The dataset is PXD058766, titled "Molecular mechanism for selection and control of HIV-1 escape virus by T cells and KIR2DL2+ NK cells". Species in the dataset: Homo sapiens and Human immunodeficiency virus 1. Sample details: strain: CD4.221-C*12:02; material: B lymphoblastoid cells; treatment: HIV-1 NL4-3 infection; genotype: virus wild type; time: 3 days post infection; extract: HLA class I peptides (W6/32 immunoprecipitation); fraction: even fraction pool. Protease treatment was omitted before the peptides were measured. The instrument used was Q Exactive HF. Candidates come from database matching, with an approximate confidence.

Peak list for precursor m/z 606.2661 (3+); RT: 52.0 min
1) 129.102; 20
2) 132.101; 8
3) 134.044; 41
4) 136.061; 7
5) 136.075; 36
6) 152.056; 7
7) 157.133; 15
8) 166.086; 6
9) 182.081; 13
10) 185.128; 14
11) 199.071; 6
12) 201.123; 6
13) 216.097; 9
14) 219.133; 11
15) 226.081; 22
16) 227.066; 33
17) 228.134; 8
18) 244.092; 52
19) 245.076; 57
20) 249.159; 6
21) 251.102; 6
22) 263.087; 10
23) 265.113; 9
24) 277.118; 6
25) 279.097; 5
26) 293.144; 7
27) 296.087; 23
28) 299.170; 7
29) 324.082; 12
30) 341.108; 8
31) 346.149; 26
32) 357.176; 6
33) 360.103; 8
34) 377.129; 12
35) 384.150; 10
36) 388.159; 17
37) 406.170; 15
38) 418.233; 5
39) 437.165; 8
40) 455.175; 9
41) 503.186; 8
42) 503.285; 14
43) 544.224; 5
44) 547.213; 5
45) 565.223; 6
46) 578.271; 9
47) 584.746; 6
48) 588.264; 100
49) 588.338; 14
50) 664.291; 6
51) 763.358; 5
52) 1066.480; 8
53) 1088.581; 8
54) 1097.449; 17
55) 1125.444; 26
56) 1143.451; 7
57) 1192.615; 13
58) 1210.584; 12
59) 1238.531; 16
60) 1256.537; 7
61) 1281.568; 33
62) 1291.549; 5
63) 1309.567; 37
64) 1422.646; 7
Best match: DQSAYDGKDYIALNED
Posterior probability: 0.98
PTMs: none | Chemical formula: C77H113N19O32 | Calculated monoisotopic mass: 1815.7799 Da | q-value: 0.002 | Source protein: HLA class I histocompatibility antigen, C alpha chain (HLA-C, P10321) | Residues: 138-153 | Organism: Homo sapiens | Neutral mass: 1815.776 Da | Stretches of unproven order: D1-Q2, S3-Y5, D6-Y10
Peak annotations:
- y2-H2O+, 245.08
- b2+, 244.09
- y1+, 134.04
- b12-H2O+, 1309.57
- imm Y, 136.08
- b2-NH3+, 227.07
- b10-H2O+, 1125.44
- b2-H2O+, 226.08
- b11-H2O+, 1238.53
- internal IA-CO, 157.13
- internal IA, 185.13
- y3+, 377.13
- y2+, 263.09
- b4-H2O+, 384.15
- a2+, 216.10
- internal LN, 228.13
- internal SAYD, 437.17
- y3-NH3+, 360.10
- b11+, 1256.54
- b13-H2O+, 1422.65
- b10+, 1143.45
- internal ALN, 299.17
- b5+, 565.22
- internal LNE, 357.18
- b12++, 664.29
- internal YD-CO, 251.10
- y5-NH3+, 544.22
- b5-H2O+, 547.21
- internal YD, 279.10